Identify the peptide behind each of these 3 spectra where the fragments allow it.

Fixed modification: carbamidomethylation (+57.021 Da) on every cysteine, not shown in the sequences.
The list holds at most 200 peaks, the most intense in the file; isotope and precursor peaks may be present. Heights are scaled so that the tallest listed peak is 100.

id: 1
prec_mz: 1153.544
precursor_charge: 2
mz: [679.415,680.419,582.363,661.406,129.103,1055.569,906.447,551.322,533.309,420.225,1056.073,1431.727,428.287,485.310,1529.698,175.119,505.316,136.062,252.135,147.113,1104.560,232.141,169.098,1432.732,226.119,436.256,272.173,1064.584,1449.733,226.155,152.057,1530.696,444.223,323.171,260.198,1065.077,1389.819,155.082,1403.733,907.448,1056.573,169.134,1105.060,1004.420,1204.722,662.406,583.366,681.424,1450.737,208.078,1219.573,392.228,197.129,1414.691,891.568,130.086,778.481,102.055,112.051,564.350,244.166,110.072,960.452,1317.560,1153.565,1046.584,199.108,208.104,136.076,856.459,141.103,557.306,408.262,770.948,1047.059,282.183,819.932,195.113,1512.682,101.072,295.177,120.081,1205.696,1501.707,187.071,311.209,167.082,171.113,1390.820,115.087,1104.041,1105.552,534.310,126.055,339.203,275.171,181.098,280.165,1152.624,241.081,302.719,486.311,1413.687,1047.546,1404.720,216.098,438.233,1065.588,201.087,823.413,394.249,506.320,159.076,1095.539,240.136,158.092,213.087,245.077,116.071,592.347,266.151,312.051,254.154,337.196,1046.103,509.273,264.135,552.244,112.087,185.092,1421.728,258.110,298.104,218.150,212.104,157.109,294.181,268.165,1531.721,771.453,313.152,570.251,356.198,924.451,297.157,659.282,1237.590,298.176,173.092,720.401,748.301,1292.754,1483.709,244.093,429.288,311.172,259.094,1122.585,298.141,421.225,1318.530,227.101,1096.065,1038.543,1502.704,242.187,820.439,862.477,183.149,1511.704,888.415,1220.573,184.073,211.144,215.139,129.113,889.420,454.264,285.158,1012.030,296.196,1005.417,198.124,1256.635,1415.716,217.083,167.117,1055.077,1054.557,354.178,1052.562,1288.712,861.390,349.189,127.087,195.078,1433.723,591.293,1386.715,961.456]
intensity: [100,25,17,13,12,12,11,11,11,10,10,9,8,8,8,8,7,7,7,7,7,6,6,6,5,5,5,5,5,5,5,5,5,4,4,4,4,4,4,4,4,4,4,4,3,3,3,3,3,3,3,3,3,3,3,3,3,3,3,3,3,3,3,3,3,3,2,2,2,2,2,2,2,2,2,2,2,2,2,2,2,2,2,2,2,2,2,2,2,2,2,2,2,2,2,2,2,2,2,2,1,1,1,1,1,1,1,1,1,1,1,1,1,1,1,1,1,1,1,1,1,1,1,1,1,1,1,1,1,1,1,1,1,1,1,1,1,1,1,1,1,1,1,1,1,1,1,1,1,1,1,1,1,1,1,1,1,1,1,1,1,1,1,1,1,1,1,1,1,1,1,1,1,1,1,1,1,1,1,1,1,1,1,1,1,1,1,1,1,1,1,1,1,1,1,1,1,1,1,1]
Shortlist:
- DAGS(ph)GSLPRT(ph)PTDLVPPGPALK, low, 55%
- DAGSGS(ph)LPRT(ph)PTDLVPPGPALK, very low, 25%
- DAGS(ph)GSLPRTPT(ph)DLVPPGPALK, very low, 10%
- DAGSGS(ph)LPRTPT(ph)DLVPPGPALK, very low, 5%
The doubt is over which residue is modified.
Annotation, taking the likeliest candidate: 112.087 -> Imm-R-NH3, 129.103 -> y(1)-H2O, 129.113 -> Imm-R, 130.086 -> y(1)-NH3, 147.113 -> y(1), 159.076 -> a(2), 187.071 -> b(2), 216.098 -> a(3), 226.119 -> int(GPA), 242.187 -> y(2)-H2O, 244.093 -> b(3), 252.135 -> int(PPG), 260.198 -> y(2), 280.165 -> int(SLP-H2O), 282.183 -> int(PAL), 294.181 -> int(VPP), 298.176 -> int(SLP), 323.171 -> int(PGPA), 339.203 -> int(GPAL), 349.189 -> int(PPGP), 420.225 -> int(PPGPA), 421.225 -> int(PPGPA)+i, 428.287 -> y(4), 429.288 -> y(4)+i, 436.256 -> int(PGPAL), 485.310 -> y(5), 486.311 -> y(5)+i, 533.309 -> int(PPGPAL), 534.310 -> int(PPGPAL)+i, 570.251 -> b(7)-H3PO4, 582.363 -> y(6), 583.366 -> y(6)+i, 659.282 -> b(13)-H3PO4²⁺, 679.415 -> y(7), 680.419 -> y(7)+i, 681.424 -> y(7)+2i, 748.301 -> int(PRT(ph)PTD), 770.948 -> y(15)-H3PO4²⁺, 771.453 -> y(15)-H3PO4²⁺+i, 778.481 -> y(8), 819.932 -> y(15)²⁺, 820.439 -> y(15)²⁺+i, 823.413 -> b(9)-H3PO4, 891.568 -> y(9), 1004.420 -> b(10)-H3PO4, 1005.417 -> b(10)-H3PO4+i, 1104.560 -> precursor-H3PO4²⁺, 1105.060 -> precursor-H3PO4²⁺+i, 1105.552 -> precursor-H3PO4²⁺+2i, 1317.560 -> b(13)-H3PO4, 1529.698 -> b(15)-H3PO4, 1530.696 -> b(15)-H3PO4+i

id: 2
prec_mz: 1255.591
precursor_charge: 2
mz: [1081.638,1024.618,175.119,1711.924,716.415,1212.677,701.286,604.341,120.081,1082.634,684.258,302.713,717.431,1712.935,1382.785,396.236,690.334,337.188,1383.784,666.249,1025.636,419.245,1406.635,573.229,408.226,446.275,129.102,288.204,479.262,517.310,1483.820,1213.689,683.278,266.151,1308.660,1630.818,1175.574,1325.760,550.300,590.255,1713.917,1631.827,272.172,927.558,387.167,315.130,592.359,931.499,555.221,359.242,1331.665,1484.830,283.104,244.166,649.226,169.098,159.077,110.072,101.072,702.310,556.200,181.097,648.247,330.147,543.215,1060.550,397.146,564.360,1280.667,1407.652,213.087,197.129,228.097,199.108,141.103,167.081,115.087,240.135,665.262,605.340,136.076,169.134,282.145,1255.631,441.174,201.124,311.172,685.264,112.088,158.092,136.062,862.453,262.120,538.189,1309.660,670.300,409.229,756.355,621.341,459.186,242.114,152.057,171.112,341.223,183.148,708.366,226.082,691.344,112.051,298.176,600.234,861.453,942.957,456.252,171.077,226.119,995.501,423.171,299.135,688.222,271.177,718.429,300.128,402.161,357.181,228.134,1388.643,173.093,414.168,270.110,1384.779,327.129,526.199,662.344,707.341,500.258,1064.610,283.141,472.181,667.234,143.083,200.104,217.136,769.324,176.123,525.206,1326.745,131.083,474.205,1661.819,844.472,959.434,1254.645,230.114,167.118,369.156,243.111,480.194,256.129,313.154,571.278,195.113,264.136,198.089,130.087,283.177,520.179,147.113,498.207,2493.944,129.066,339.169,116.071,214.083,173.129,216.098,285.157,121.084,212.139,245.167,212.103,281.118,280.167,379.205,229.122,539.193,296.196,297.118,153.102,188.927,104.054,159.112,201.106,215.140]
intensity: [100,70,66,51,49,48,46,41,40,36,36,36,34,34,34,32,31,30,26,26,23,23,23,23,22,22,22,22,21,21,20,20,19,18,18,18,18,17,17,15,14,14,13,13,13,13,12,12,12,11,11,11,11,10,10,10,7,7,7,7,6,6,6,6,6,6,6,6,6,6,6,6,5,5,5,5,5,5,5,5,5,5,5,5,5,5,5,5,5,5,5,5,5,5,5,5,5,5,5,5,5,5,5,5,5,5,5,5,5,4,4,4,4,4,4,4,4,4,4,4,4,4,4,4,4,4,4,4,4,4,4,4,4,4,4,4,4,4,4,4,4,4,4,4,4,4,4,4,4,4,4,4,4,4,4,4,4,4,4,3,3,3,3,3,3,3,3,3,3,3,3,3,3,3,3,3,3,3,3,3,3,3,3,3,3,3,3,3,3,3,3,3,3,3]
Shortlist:
- TGS(ph)SSGNQPMTGLMGPPLLSASALR, low, 40%
- TGSS(ph)SGNQPMTGLMGPPLLSASALR, very low, 30%
- TGSSS(ph)GNQPMTGLMGPPLLSASALR, very low, 25%
The doubt is over which residue is modified.
Annotation, taking the likeliest candidate: 101.072 -> Imm-Q, 104.054 -> Imm-M, 112.088 -> Imm-R-NH3, 131.083 -> a(2), 158.092 -> y(1)-NH3, 159.077 -> b(2), 167.118 -> int(PP-CO), 171.112 -> int(GL), 173.129 -> int(LS-CO), 175.119 -> y(1), 176.123 -> y(1)+i, 195.113 -> int(PP), 201.124 -> int(LS), 212.103 -> int(ASA-H2O), 226.119 -> int(QP), 228.097 -> b(3)-H3PO4, 230.114 -> int(ASA), 243.111 -> int(NQ), 271.177 -> y(2)-NH3, 288.204 -> y(2), 300.128 -> int(GNQ), 315.130 -> b(4)-H3PO4, 330.147 -> int(PMT), 359.242 -> y(3), 387.167 -> int(PMTG), 402.161 -> b(5)-H3PO4, 446.275 -> y(4), 459.186 -> b(6)-H3PO4, 500.258 -> int(PMTGL), 517.310 -> y(5), 573.229 -> b(7)-H3PO4, 604.341 -> y(6), 605.340 -> y(6)+i, 701.286 -> b(8)-H3PO4, 717.431 -> y(7), 718.429 -> y(7)+i, 927.558 -> y(9), 1024.618 -> y(10), 1064.610 -> y(11)-NH3, 1081.638 -> y(11), 1082.634 -> y(11)+i, 1212.677 -> y(12), 1213.689 -> y(12)+i, 1325.760 -> y(13), 1382.785 -> y(14), 1383.784 -> y(14)+i, 1384.779 -> y(14)+2i, 1483.820 -> y(15), 1484.830 -> y(15)+i, 1711.924 -> y(17), 1712.935 -> y(17)+i

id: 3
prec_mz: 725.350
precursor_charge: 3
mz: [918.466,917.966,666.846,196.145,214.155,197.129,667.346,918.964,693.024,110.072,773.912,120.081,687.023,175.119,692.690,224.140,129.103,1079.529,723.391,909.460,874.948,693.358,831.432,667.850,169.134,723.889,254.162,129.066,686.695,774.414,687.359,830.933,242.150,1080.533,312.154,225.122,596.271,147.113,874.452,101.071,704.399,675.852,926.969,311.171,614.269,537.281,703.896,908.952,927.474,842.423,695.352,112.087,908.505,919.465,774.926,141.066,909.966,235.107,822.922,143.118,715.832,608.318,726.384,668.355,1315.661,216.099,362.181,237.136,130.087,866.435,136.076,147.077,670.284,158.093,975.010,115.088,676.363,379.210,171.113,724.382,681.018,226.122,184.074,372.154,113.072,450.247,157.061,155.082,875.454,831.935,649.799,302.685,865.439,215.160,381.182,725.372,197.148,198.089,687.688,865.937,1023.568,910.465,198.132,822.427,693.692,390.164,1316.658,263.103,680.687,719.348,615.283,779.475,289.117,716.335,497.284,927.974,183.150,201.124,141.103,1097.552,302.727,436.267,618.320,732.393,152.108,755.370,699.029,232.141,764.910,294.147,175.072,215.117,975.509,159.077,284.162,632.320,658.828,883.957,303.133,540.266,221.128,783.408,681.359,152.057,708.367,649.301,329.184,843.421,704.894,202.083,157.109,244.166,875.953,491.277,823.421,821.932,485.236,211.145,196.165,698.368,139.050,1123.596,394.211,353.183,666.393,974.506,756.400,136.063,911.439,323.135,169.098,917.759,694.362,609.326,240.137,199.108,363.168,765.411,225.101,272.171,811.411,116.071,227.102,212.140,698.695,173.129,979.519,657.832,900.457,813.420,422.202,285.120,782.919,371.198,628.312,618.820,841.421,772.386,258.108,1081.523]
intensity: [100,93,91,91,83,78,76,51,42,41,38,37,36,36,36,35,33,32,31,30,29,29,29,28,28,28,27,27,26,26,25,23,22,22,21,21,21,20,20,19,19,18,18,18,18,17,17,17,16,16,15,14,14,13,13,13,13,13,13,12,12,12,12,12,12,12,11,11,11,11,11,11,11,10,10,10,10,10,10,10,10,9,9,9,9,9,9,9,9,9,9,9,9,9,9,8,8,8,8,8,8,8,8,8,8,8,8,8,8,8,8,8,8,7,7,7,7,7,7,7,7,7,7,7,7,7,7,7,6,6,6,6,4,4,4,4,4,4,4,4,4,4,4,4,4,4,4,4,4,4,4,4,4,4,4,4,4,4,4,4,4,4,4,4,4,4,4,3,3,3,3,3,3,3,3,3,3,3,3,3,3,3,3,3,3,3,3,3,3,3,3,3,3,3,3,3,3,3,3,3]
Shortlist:
- QLSSNTLPRPAS(ph)FSASAFGR, high, 99%
Calculated mass: 2173.0317 Da; Cleavages seen: 12 of 19
Annotation: 101.071 -> a(1), 112.087 -> Imm-R-NH3, 120.081 -> Imm-F, 141.066 -> int(SA-H2O), 141.103 -> int(PA-CO), 147.077 -> int(SS-CO), 157.061 -> int(SS-H2O), 157.109 -> y(1)-H2O, 158.093 -> y(1)-NH3, 159.077 -> int(SA), 169.098 -> int(PA), 173.129 -> int(LS-CO), 175.072 -> int(SS), 175.119 -> y(1), 183.150 -> int(LP-CO), 184.074 -> int(SN-H2O), 198.089 -> int(NT-H2O), 201.124 -> int(LS), 202.083 -> int(SN), 211.145 -> int(LP), 214.155 -> a(2), 215.117 -> y(2)-NH3, 215.160 -> a(2)+i, 216.099 -> int(NT), 224.140 -> b(2)-H2O, 225.122 -> b(2)-NH3, 232.141 -> y(2), 235.107 -> int(FS), 242.150 -> b(2), 254.162 -> int(PR), 285.120 -> int(SNT-H2O), 289.117 -> int(SSN), 303.133 -> int(SNT), 311.171 -> b(3)-H2O, 312.154 -> b(3)-NH3, 329.184 -> b(3), 362.181 -> y(3)-NH3, 363.168 -> int(SAFG), 379.210 -> y(3), 390.164 -> int(SSNT), 450.247 -> y(4), 537.281 -> y(5), 540.266 -> y(11)-H3PO4²⁺, 608.318 -> y(6), 609.326 -> y(6)+i, 618.320 -> y(12)-H3PO4²⁺, 618.820 -> y(12)-H3PO4²⁺+i, 666.846 -> y(13)-H3PO4²⁺, 667.346 -> y(13)-H3PO4²⁺+i, 667.850 -> y(13)-H3PO4²⁺+2i, 668.355 -> y(13)-H3PO4²⁺+3i, 692.690 -> precursor-H3PO4³⁺, 693.024 -> precursor-H3PO4³⁺+i, 693.358 -> precursor-H3PO4³⁺+2i, 693.692 -> precursor-H3PO4³⁺+3i, 695.352 -> y(7), 715.832 -> y(13)²⁺, 716.335 -> y(13)²⁺+i, 719.348 -> precursor-H2O³⁺, 723.391 -> y(14)-H3PO4²⁺, 723.889 -> y(14)-H3PO4²⁺+i, 772.386 -> y(14)²⁺, 773.912 -> y(15)-H3PO4²⁺, 774.414 -> y(15)-H3PO4²⁺+i, 830.933 -> y(16)-H3PO4²⁺, 831.432 -> y(16)-H3PO4²⁺+i, 831.935 -> y(16)-H3PO4²⁺+2i, 842.423 -> y(8), 843.421 -> y(8)+i, 874.452 -> y(17)-H3PO4²⁺, 874.948 -> y(17)-H3PO4²⁺+i, 875.454 -> y(17)-H3PO4²⁺+2i, 875.953 -> y(17)-H3PO4²⁺+3i, 911.439 -> y(9)-H3PO4, 917.966 -> y(18)-H3PO4²⁺, 918.466 -> y(18)-H3PO4²⁺+i, 918.964 -> y(18)-H3PO4²⁺+2i, 919.465 -> y(18)-H3PO4²⁺+3i, 974.506 -> y(19)-H3PO4²⁺, 979.519 -> b(9)-H2O, 1079.529 -> y(11)-H3PO4, 1080.533 -> y(11)-H3PO4+i

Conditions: Source organism: Neurospora crassa. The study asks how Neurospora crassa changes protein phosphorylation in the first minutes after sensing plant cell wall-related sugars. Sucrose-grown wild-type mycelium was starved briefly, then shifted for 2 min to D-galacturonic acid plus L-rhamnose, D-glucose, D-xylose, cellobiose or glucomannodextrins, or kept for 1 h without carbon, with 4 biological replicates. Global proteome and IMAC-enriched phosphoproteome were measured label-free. Protease used: trypsin. MS used: Q Exactive.